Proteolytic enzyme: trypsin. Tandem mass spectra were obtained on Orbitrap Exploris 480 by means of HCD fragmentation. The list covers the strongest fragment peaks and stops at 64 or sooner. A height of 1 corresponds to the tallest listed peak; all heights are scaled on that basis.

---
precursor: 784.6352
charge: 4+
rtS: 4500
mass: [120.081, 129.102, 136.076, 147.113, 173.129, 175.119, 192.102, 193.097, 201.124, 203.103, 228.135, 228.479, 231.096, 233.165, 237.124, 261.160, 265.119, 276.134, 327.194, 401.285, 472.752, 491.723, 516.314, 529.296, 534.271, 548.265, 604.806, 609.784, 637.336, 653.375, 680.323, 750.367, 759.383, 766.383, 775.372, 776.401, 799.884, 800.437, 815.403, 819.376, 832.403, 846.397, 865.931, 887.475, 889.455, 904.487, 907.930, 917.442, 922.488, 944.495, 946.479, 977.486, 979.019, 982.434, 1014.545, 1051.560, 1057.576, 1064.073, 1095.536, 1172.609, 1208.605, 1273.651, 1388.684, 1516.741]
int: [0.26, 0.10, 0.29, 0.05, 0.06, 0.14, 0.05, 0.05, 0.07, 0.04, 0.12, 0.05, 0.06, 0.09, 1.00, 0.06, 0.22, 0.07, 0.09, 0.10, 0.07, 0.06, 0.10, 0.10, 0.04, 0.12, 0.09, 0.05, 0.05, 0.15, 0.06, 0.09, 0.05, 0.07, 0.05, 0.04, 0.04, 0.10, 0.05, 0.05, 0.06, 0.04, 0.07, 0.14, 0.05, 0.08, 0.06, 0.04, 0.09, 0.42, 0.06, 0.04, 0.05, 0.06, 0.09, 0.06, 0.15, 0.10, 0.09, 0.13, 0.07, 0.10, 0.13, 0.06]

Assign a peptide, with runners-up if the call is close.
  TYTETVNHHYLLFQDTDLGSFHDLLR 0.99

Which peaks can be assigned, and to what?
120.081 = immonium F, 136.076 = immonium Y, 173.129 = internal TV-CO, 175.119 = y1, 201.124 = internal TV, 203.103 = internal TE-CO, 231.096 = internal TE, 233.165 = internal LF-CO, 237.124 = a2, 261.160 = internal LF, 265.119 = b2, 276.134 = internal FQ, 327.194 = y5 2+, 401.285 = y3, 472.752 = y8 2+, 516.314 = y4, 529.296 = y9 2+, 637.336 = y11 2+, 653.375 = y5, 680.323 = b11 2+, 750.367 = b19 3+, 776.401 = y19 3+, 800.437 = y6, 832.403 = y14 2+, 887.475 = y7, 944.495 = y8, 1057.576 = y9, 1095.536 = y18 2+, 1172.609 = y10, 1273.651 = y11, 1388.684 = y12, 1516.741 = y13

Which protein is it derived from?
General transcription factor 3C polypeptide 2 (GTF3C2, Q8WUA4), residues 786 to 811.

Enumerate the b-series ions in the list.
b2, b11 and b19.

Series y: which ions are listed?
y1, y3, y4, y5, y6, y7, y8, y9, y10, y11, y12, y13, y14, y18 and y19.